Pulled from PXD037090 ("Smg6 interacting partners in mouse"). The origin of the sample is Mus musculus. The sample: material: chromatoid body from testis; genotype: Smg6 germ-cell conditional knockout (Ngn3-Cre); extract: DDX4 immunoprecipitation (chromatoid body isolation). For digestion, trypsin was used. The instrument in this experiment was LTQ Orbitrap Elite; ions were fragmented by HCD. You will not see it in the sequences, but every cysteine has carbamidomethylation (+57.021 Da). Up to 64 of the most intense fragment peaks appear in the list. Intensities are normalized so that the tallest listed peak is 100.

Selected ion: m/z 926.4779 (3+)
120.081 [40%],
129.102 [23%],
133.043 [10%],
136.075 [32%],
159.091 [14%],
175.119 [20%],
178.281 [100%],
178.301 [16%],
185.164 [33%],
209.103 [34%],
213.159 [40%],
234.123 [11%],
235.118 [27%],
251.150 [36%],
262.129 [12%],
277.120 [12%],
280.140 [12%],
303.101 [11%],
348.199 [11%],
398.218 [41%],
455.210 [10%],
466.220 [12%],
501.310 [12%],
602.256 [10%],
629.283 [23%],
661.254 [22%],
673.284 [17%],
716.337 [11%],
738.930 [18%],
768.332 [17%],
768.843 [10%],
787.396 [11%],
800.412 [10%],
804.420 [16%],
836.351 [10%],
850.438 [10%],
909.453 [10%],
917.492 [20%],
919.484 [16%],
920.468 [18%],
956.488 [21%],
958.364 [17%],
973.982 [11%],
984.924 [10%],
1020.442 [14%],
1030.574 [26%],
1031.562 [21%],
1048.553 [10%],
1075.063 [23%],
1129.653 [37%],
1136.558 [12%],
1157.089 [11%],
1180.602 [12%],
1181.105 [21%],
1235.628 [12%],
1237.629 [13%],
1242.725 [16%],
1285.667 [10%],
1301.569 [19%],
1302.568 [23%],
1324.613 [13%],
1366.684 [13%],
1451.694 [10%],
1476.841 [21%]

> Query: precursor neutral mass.
Multiplying (m/z − 1.00728) by 3 gives a neutral mass of 2776.412 Da.

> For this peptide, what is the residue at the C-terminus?
Arginine [R].

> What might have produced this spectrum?
HAAWYPSEMLDPHIVLLTSDNVIR 99%

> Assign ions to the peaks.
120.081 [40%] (?),
129.102 [23%] (?),
133.043 [10%] (?),
136.075 [32%] (imm Y),
159.091 [14%] (imm W),
175.119 [20%] (y1),
178.281 [100%] (?),
178.301 [16%] (?),
185.164 [33%] (?),
209.103 [34%] (b2),
213.159 [40%] (?),
234.123 [11%] (?),
235.118 [27%] (?),
251.150 [36%] (?),
262.129 [12%] (b3-H2O),
277.120 [12%] (?),
280.140 [12%] (b3),
303.101 [11%] (?),
348.199 [11%] (int PHI),
398.218 [41%] (?),
455.210 [10%] (?),
466.220 [12%] (b4),
501.310 [12%] (y4),
602.256 [10%] (?),
629.283 [23%] (b5),
661.254 [22%] (?),
673.284 [17%] (int PSEMLD),
716.337 [11%] (?),
738.930 [18%] (y13 2+),
768.332 [17%] (b13 2+),
768.843 [10%] (?),
787.396 [11%] (y7-NH3),
800.412 [10%] (?),
804.420 [16%] (y7),
836.351 [10%] (?),
850.438 [10%] (?),
909.453 [10%] (?),
917.492 [20%] (y8),
919.484 [16%] (?),
920.468 [18%] (prec-H2O 3+),
956.488 [21%] (?),
958.364 [17%] (?),
973.982 [11%] (?),
984.924 [10%] (?),
1020.442 [14%] (?),
1030.574 [26%] (y9),
1031.562 [21%] (?),
1048.553 [10%] (?),
1075.063 [23%] (y19 2+),
1129.653 [37%] (y10),
1136.558 [12%] (?),
1157.089 [11%] (?),
1180.602 [12%] (?),
1181.105 [21%] (?),
1235.628 [12%] (?),
1237.629 [13%] (?),
1242.725 [16%] (y11),
1285.667 [10%] (?),
1301.569 [19%] (b11),
1302.568 [23%] (b11 isotope),
1324.613 [13%] (?),
1366.684 [13%] (?),
1451.694 [10%] (?),
1476.841 [21%] (y13)

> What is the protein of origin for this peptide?
Nuclear pore complex protein Nup88 (Nup88, Q8CEC0), residues 177 to 200 (shared; other genes: 1).

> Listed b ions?
b2, b3, b4, b5, b11 and b13.